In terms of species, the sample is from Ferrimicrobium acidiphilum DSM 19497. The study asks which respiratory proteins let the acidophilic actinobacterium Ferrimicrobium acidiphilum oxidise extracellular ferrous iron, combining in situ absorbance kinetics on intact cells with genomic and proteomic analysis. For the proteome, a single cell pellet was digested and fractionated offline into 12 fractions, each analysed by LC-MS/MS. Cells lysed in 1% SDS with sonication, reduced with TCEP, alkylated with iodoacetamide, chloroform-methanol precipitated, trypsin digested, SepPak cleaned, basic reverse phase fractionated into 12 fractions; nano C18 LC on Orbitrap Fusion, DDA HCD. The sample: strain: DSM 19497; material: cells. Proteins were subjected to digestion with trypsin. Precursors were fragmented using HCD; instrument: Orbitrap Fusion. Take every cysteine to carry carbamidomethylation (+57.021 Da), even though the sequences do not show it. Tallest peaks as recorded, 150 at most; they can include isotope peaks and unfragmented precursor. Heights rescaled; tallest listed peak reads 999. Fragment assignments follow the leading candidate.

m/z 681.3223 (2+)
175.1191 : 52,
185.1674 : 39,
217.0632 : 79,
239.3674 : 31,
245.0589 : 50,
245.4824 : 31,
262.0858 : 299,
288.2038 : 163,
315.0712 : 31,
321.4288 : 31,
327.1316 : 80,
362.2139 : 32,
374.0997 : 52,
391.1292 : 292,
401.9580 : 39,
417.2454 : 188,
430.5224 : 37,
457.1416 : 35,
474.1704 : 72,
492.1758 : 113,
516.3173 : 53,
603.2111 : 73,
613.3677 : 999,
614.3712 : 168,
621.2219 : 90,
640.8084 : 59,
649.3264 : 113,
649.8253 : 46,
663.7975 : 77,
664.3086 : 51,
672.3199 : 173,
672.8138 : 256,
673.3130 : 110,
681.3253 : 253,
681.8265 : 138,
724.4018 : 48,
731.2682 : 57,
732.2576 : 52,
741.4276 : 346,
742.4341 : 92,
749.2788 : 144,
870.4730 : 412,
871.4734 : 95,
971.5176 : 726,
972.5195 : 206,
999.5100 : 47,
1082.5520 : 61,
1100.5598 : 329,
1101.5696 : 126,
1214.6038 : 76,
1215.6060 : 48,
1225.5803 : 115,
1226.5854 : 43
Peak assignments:
y1+: 175.1191
y2+: 288.2038
y3+: 417.2454
y4+: 516.3173
y5+: 613.3677
y6+: 741.4276
y7+: 870.4730
y8+: 971.5176
y9+: 1100.5598
y10+: 1214.6038
b2+: 262.0858
b3+: 391.1292
b4+: 492.1758
b5+: 621.2219
b6+: 749.2788
y6-NH3+: 724.4018
y6-H2O++: 362.2139
y9-H2O+: 1082.5520
b2-NH3+: 245.0589
b3-CH4SO+: 327.1316
b3-NH3+: 374.0997
b4-H2O+: 474.1704
b5-H2O+: 603.2111
b6-H2O+: 731.2682
b6-NH3+: 732.2576
precursor-CH4SO++: 649.3264
precursor-H2O++: 672.3199
precursor-NH3++: 672.8138
precursor++: 681.3253
y5+ 13C: 614.3712
precursor-CH4SO++ 13C: 649.8253
precursor-NH3++ 13C: 673.3130
precursor++ 13C: 681.8265
y6+ 13C: 742.4341
y7+ 13C: 871.4734
y8+ 13C: 972.5195
y9+ 13C: 1101.5696
y10+ 13C: 1215.6060
Proposed peptide: M[+15.9949]NETEQPVEIR
Chance of being right: 0.99
Elemental formula: C55H92N16O22S
Monoisotopic mass: 1360.6293 Da
Precursor mass error: +0.6 ppm
Explained intensity: 90%
Protein match: Uncharacterized protein (FEAC_18700, A0A0D8FTE0)
Species: Ferrimicrobium acidiphilum
Stretches of unproven order: none